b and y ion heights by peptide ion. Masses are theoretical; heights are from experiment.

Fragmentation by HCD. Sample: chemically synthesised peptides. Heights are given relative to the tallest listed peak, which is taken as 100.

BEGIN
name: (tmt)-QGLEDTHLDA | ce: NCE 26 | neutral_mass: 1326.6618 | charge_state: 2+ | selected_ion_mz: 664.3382
#m/e	I %	ion
318.166	3	y3
358.229	2	b1
455.225	6	y4
505.759	100	b7++
528.334	1	b3
556.273	16	y5
562.301	69	b8++
619.814	78	b9++
657.377	3	b4
671.299	2	y6
772.404	20	b5
873.452	13	b6
1010.510	4	b7
END

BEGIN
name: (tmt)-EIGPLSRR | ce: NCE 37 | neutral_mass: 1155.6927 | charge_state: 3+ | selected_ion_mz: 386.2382
#m/e	I %	ion
166.114	2	y2++
175.119	78	y1
209.630	2	y3++
314.698	10	y5++
331.220	18	y2
343.209	16	y6++
359.213	59	b1
399.751	24	y7++
418.252	8	y3
472.297	29	b2
529.318	100	b3
531.336	6	y4
626.371	3	b4
628.389	3	y5
685.410	6	y6
739.455	3	b5
798.494	2	y7
END

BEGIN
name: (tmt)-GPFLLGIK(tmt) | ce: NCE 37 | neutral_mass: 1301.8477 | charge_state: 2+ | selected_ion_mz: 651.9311
#m/e	I %	ion
287.192	48	b1
376.276	68	y1
384.244	4	b2
489.360	19	y2
508.839	3	y7++
531.313	39	b3
546.381	100	y3
644.397	76	b4
659.465	69	y4
757.481	52	b5
772.549	26	y5
814.502	44	b6
919.618	9	y6
927.586	29	b7
1016.671	36	y7
END

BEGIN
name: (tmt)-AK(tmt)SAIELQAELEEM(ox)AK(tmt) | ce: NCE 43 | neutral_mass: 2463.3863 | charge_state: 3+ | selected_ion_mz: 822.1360
#m/e	I %	ion
301.207	6	b1
329.736	4	b2++
373.252	13	b3++
376.276	33	y1
408.771	53	b4++
447.313	28	y2
465.313	35	b5++
529.834	100	b6++
586.376	30	b7++
594.348	3	y3
650.405	28	b8++
685.924	10	b9++
723.391	2	y4
745.497	5	b3
750.445	6	b10++
816.534	9	b4
852.433	1	y5
929.618	6	b5
1058.661	10	b6
1171.745	4	b7
1299.804	2	b8
END

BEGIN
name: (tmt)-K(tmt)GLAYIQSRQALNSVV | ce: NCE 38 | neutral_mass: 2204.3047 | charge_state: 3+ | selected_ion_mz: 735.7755
#m/e	I %	ion
118.086	23	y1
217.155	24	y2
294.218	13	b1++
304.187	2	y3
322.728	27	b2++
379.270	76	b3++
414.789	100	b4++
496.321	95	b5++
552.863	42	b6++
616.892	47	b7++
660.408	13	b8++
738.459	18	b9++
757.534	11	b3
802.488	13	b10++
828.571	13	b4
838.006	27	b11++
894.548	27	b12++
951.570	55	b13++
973.543	13	y9
991.634	10	b5
995.086	39	b14++
1101.601	15	y10
1104.718	6	b6
1214.685	10	y11
1232.777	3	b7
1377.749	8	y12
1448.786	6	y13
END

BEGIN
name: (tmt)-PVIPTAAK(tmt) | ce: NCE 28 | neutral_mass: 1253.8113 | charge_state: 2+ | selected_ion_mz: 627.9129
#m/e	I %	ion
376.276	7	y1
426.291	37	b2
447.313	8	y2
518.350	4	y3
539.375	89	b3
716.450	100	y5
737.476	2	b5
808.513	3	b6
829.534	14	y6
879.550	2	b7
928.603	2	y7
END

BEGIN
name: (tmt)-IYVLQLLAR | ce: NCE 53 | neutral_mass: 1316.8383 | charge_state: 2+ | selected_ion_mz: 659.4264
#m/e	I %	ion
175.119	70	y1
246.156	11	y2
343.254	73	b1
359.240	7	y3
472.324	7	y4
506.318	100	b2
600.383	4	y5
605.386	91	b3
713.467	2	y6
718.470	33	b4
812.535	2	y7
846.529	13	b5
975.599	4	y8
END

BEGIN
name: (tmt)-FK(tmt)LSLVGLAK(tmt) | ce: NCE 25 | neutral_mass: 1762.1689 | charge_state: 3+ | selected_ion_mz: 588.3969
#m/e	I %	ion
358.747	2	y5++
367.752	4	b2++
376.276	15	y1
377.239	1	b1
424.294	9	b3++
447.313	25	y2
467.810	19	b4++
524.352	46	b5++
560.397	12	y3
573.886	100	b6++
602.397	24	b7++
617.418	60	y4
658.939	37	b8++
693.976	6	y9++
694.458	19	b9++
716.487	21	y5
829.571	6	y6
916.603	5	y7
1029.687	2	y8
1047.697	2	b5
1146.765	2	b6
END